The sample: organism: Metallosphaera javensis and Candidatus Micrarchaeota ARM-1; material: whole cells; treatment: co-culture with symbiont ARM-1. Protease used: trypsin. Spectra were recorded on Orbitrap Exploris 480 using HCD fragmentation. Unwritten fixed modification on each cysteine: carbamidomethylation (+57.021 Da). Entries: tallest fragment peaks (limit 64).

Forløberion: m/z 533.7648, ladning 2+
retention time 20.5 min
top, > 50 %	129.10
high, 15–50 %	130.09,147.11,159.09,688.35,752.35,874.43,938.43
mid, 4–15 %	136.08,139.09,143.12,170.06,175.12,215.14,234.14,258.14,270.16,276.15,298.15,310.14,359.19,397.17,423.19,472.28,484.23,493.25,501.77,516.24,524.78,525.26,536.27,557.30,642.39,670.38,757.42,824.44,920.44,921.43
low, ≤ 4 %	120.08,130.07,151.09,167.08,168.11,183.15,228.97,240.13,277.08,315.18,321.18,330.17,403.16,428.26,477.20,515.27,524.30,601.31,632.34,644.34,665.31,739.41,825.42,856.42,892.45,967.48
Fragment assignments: 147.11: y1 +K, 276.15: y2 +E, 423.19: y3 +M[+15.9949], 536.27: y4 +I, 665.31: y5 +E, 752.35: y6 +S, 938.43: y7 +W, 315.18: b2 +KW, 644.34: b5 +SEI, 129.10: y1-H2O, 130.09: y1-NH3, 258.14: y2-H2O, 359.19: y3-CH4SO, 472.28: y4-CH4SO, 688.35: y6-CH4SO, 874.43: y7-CH4SO, 298.15: b2-NH3, 856.42: b7-CH4SO, 501.77: precursor-CH4SO++, 525.26: precursor-NH3++, 330.17: SEI internal, 403.16: WSE internal, 477.20: SEIM[+15.9949] internal, 159.09: imm. W
Suggested sequence: KWSEIM[+15.9949]EK
Confidence in the match: 99%
Calculated mass: 1065.5165 Da
Precursor error: -1.3 ppm
Share of listed intensity explained: 67%
Precursor neutral mass: 1065.515 Da
Order not fixed by the main ion series: none